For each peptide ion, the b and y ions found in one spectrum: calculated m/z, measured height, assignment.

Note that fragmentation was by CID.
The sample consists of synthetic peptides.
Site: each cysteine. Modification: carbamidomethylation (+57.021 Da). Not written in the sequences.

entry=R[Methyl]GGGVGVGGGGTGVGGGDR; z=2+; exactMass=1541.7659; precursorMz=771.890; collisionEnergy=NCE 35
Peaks
228.146 <100> [b2]
285.167 <400> [b3]
342.188 <300> [b4]
347.167 <200> [y3]
356.198 <600> [b9(2+)]
388.188 <100> [y9(2+)]
404.189 <400> [y4]
413.220 <1000> [b11(2+)]
441.257 <500> [b5]
445.210 <300> [y11(2+)]
461.210 <1400> [y5]
473.720 <100> [y12(2+)]
498.278 <500> [b6]
523.255 <200> [y13(2+)]
541.789 <400> [b14(2+)]
551.765 <800> [y14(2+)]
560.279 <900> [y6]
570.299 <400> [b15(2+)]
597.347 <1801> [b7]
598.810 <300> [b16(2+)]
601.300 <600> [y15(2+)]
617.300 <1000> [y7]
627.321 <100> [b17(2+)]
654.368 <1200> [b8]
658.321 <400> [y17(2+)]
684.834 <200> [b18(2+)]
686.832 <1400> [y18(2+)]
711.390 <700> [b9]
718.348 <900> [y8]
775.369 <100> [y9]
825.433 <600> [b11]
832.391 <1100> [y10]
889.412 <1400> [y11]
926.480 <1600> [b12]
946.434 <3000> [y12]
983.502 <1400> [b13]
1045.502 <700> [y13]
1082.570 <4199> [b14]
1102.524 <1899> [y14]
1139.592 <1700> [b15]
1196.613 <600> [b16]
1201.592 <300> [y15]
1253.635 <600> [b17]
1258.613 <400> [y16]
1315.635 <800> [y17]
1368.661 <10000> [b18]
1372.656 <1801> [y18]
END

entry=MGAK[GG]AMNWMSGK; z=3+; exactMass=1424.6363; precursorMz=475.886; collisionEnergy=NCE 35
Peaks
147.113 <300> [y1]
189.069 <600> [b2]
204.134 <600> [y2]
211.607 <200> [y4(2+)]
251.626 <200> [b4(2+)]
260.106 <800> [b3]
287.144 <600> [b5(2+)]
291.166 <2900> [y3]
304.647 <1200> [y5(2+)]
352.665 <3401> [b6(2+)]
361.668 <2000> [y6(2+)]
409.686 <2500> [b7(2+)]
422.207 <7002> [y4]
427.188 <3301> [y7(2+)]
462.707 <1100> [y8(2+)]
502.244 <2200> [b4]
568.246 <700> [b9(2+)]
573.281 <2400> [b5]
583.776 <1600> [y9(2+)]
608.286 <5801> [y5]
611.762 <700> [b10(2+)]
619.294 <2800> [y10(2+)]
640.273 <500> [b11(2+)]
647.805 <10000> [y11(2+)]
704.322 <1801> [b6]
722.329 <5801> [y6]
818.365 <1000> [b7]
853.370 <1500> [y7]
924.407 <400> [y8]
1004.444 <200> [b8]
END

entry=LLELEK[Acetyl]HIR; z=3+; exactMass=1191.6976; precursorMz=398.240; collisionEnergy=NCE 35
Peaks
227.175 <1300> [b2]
298.187 <200> [y4(2+)]
356.218 <200> [b3]
362.709 <100> [y5(2+)]
419.251 <900> [y6(2+)]
483.772 <10000> [y7(2+)]
540.314 <2500> [y8(2+)]
END

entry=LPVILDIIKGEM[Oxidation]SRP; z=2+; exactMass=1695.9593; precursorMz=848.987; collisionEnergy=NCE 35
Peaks
310.213 <1136> [b3]
359.204 <227> [y3]
423.297 <1364> [b4]
506.239 <682> [y4]
536.381 <909> [b5]
581.300 <227> [y10(2+)]
635.282 <909> [y5]
637.842 <682> [y11(2+)]
651.408 <3635> [b6]
692.303 <7271> [y6]
694.384 <1591> [y12(2+)]
743.919 <454> [y13(2+)]
764.492 <3181> [b7]
791.455 <10000> [b14(2+)]
792.445 <1364> [y14(2+)]
820.398 <3865> [y7]
877.576 <1818> [b8]
933.482 <2954> [y8]
1005.671 <1136> [b9]
1046.566 <2500> [y9]
1062.692 <454> [b10]
1161.593 <2954> [y10]
1191.735 <909> [b11]
1274.677 <2046> [y11]
1338.770 <227> [b12]
1387.761 <682> [y12]
1486.830 <227> [y13]
END

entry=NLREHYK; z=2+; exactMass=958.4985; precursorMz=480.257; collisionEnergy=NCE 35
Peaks
147.113 <755> [y1]
310.176 <3774> [y2]
325.672 <1698> [b5(2+)]
366.693 <189> [y5(2+)]
384.235 <755> [b3]
407.204 <3396> [b6(2+)]
423.235 <378> [y6(2+)]
447.235 <1698> [y3]
513.278 <1698> [b4]
576.278 <566> [y4]
650.337 <10000> [b5]
732.379 <944> [y5]
813.400 <7168> [b6]
END

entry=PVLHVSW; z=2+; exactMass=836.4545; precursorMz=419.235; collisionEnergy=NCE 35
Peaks
197.128 <1600> [b2]
205.097 <7100> [y1]
224.139 <100> [b4(2+)]
273.674 <1700> [b5(2+)]
292.129 <9302> [y2]
310.213 <400> [b3]
317.190 <5801> [b6(2+)]
391.198 <1200> [y3]
447.271 <3701> [b4]
528.257 <600> [y4]
546.340 <7300> [b5]
633.372 <10000> [b6]
641.341 <4600> [y5]
740.409 <1000> [y6]
END

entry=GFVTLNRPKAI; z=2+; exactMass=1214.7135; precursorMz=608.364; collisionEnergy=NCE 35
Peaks
203.139 <100> [y2]
205.097 <1100> [b2]
304.166 <1000> [b3]
331.234 <200> [y3]
349.719 <200> [y6(2+)]
394.724 <100> [b7(2+)]
405.213 <1801> [b4]
406.261 <900> [y7(2+)]
428.287 <2200> [y4]
443.251 <200> [b8(2+)]
456.785 <5898> [y8(2+)]
506.319 <3899> [y9(2+)]
507.298 <2300> [b9(2+)]
518.297 <1500> [b5]
542.817 <10000> [b10(2+)]
579.853 <2900> [y10(2+)]
584.388 <2000> [y5]
632.340 <200> [b6]
698.431 <7202> [y6]
788.441 <4500> [b7]
811.515 <4099> [y7]
885.494 <200> [b8]
912.562 <7402> [y8]
1011.631 <800> [y9]
1013.589 <1000> [b9]
END

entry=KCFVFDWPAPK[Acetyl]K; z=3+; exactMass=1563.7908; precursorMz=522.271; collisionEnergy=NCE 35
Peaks
159.113 <300> [y2(2+)]
291.684 <6802> [y5(2+)]
384.724 <1200> [y6(2+)]
399.186 <200> [b6(2+)]
414.271 <2200> [y3]
436.201 <200> [b3]
442.237 <300> [y7(2+)]
485.308 <1300> [y4]
492.226 <10000> [b7(2+)]
515.771 <100> [y8(2+)]
535.270 <400> [b4]
540.752 <1100> [b8(2+)]
576.271 <1200> [b9(2+)]
582.361 <8701> [y5]
682.338 <300> [b5]
709.850 <2100> [b11(2+)]
768.440 <100> [y6]
797.365 <2000> [b6]
983.444 <3201> [b7]
END